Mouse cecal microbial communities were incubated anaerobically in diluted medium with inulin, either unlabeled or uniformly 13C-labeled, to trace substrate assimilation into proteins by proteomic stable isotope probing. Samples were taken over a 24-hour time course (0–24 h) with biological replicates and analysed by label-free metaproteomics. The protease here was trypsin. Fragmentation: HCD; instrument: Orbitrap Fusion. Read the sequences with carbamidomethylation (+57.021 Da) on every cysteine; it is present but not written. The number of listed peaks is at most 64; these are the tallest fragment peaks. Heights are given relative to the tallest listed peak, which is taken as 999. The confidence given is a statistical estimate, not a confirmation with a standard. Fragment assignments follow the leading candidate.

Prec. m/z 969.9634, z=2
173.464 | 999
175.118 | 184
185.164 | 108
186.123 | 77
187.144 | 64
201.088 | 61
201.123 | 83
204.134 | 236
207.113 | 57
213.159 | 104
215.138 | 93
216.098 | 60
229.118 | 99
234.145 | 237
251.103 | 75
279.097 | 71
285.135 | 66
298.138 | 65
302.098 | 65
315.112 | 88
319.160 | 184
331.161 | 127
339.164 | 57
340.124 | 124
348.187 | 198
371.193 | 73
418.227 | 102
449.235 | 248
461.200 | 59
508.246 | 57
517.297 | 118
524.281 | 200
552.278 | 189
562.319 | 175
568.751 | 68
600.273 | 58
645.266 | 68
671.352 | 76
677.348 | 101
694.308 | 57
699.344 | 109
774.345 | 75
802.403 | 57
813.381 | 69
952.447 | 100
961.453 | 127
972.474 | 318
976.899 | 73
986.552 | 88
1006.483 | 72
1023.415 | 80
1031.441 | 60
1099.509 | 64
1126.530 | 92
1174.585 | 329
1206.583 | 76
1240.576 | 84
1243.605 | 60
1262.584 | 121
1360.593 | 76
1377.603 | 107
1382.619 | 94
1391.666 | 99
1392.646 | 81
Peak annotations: y2 (234.145); y3 (348.187); y4 (449.235); y5 (562.319); y6 (677.348); y10 (1126.530); y11 (1240.576); b2 (213.159); b5 (552.278); b6 (699.344); b7 (813.381); b10 (1099.509); b11 (1262.584); b12 (1377.603); y3-17 (331.161); b12-17 (1360.593); a2 (185.164); a5 (524.281); a6 (671.352); parent-17^2+ (961.453); internal-SDH (340.124)
Possible identities: {"VLSDHFNGTQYDLTNSK": "99%"}
Calculated monoisotopic mass: 1937.9119 Da | Precursor mass error: +0.2 ppm | Matched intensity: 35% | Cleavages seen: 10 of 16 | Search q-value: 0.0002 | Residues the ladder does not order: V1-L2, S3-H5, G8-Q10, S16-K17